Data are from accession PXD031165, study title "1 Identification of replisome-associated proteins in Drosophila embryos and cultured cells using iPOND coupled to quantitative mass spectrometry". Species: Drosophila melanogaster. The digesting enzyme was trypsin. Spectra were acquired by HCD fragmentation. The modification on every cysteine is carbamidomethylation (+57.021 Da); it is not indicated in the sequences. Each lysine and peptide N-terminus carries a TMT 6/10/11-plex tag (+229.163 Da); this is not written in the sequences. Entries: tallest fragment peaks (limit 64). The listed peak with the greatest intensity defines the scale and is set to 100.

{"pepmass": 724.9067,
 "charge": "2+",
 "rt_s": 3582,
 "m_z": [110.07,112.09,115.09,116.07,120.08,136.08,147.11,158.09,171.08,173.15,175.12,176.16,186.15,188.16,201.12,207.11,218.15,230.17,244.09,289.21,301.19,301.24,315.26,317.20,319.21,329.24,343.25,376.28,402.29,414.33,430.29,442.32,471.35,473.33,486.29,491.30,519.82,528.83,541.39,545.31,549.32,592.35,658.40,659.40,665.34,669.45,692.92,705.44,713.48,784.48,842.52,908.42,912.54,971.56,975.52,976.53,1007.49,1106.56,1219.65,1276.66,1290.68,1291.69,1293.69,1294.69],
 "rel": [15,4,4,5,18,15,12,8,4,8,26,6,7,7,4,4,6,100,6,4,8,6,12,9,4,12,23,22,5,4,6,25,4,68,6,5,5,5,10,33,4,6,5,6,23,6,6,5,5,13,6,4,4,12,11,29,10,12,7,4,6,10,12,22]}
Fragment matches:
175.12	y1
665.34	y5
908.42	y7
1007.49	y8
1106.56	y9
343.25	b1
442.32	b2
541.39	b3
669.45	b4
784.48	b5
912.54	b6
158.09	y1-17
315.26	a1
414.33	a2
112.09	imm(R-17)
120.08	imm(F)
230.17	tag ion
First choice: LVVQDQQSFR (near certain, 99%)
Calculated monoisotopic mass: 1447.7986 Da
Precursor mass error: +0.2 ppm
Share of listed intensity explained: 40%
Bonds covered: 7 of 9
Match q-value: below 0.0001